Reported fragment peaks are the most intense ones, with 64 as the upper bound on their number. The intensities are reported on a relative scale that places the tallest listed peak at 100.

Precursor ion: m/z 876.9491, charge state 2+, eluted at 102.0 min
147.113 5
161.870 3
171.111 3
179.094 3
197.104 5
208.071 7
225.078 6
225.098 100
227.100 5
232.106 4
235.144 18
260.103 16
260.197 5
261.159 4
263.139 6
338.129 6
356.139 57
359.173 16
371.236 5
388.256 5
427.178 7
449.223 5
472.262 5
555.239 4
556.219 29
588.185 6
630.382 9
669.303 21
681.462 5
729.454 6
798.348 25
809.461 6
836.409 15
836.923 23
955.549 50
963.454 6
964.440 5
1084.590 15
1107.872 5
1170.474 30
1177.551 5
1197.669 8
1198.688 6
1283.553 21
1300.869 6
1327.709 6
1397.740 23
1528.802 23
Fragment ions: [(147.113, "y1"), (260.197, "y2"), (388.256, "y3"), (630.382, "y5"), (729.454, "y6"), (955.549, "y8"), (1084.590, "y9"), (1197.669, "y10"), (1528.802, "y13"), (225.098, "b2"), (356.139, "b3"), (427.178, "b4"), (556.219, "b5"), (669.303, "b6"), (798.348, "b7"), (338.129, "b3-18"), (197.104, "a2")]
Best hit: SHMAELEPEVLEQIK
Probability: 0.99
Molecular formula: C76H125N19O26S; Calculated mass: 1751.8764 Da; Intensity explained: 58%; Bonds covered: 11 of 14; Protein match: Translation initiation factor IF-2 (infB, Q6MMS6); Taxon: Bdellovibrio bacteriovorus; Precursor neutral mass: 1751.884 Da

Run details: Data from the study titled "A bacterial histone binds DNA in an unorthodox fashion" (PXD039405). The proteins had been digested by trypsin. The fragments were produced by HCD.